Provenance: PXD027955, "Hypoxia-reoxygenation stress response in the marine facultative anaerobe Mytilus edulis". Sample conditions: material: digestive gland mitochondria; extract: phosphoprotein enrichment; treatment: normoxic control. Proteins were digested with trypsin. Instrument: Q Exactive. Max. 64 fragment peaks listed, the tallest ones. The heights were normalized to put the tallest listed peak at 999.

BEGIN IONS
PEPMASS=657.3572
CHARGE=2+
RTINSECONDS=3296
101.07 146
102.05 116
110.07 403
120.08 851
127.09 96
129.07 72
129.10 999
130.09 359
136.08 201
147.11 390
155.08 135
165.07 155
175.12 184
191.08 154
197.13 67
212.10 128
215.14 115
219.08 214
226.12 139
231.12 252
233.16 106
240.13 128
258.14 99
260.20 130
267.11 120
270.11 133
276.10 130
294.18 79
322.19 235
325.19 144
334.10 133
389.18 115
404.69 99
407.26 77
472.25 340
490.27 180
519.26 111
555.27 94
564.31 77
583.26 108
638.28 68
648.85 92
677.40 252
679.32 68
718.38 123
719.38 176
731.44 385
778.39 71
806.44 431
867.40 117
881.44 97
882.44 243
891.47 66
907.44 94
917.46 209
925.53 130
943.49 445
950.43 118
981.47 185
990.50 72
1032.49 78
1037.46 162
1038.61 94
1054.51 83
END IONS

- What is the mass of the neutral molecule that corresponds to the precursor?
  1312.700 Da = 2 × (m/z − 1.00728).

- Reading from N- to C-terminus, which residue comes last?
  The residue is lysine (K).

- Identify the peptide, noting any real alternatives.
  M(+15.99)QLGHPGAVFLK (firm, 99%)

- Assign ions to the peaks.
  147.11 y1 +K | 260.20 y2 +L | 407.26 y3 +F | 731.44 y7 | 925.53 y9 +GH | 1038.61 y10 +L | 276.10 b2 +M(+15.99)Q | 389.18 b3 +L | 583.26 b5 +GH | 404.69 b8++ +PGA | 907.44 b9 +V | 1054.51 b10 +F | 129.10 y1-H2O | 130.09 y1-NH3 | 212.10 b2-CH4SO | 325.19 b3-CH4SO | 555.27 a5 | 226.12 internal-PGA | 472.25 internal-PGAVF | 101.07 imm. Q | 110.07 imm. H | 120.08 imm. F

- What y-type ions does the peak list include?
  y1, y2, y3, y7, y9 and y10.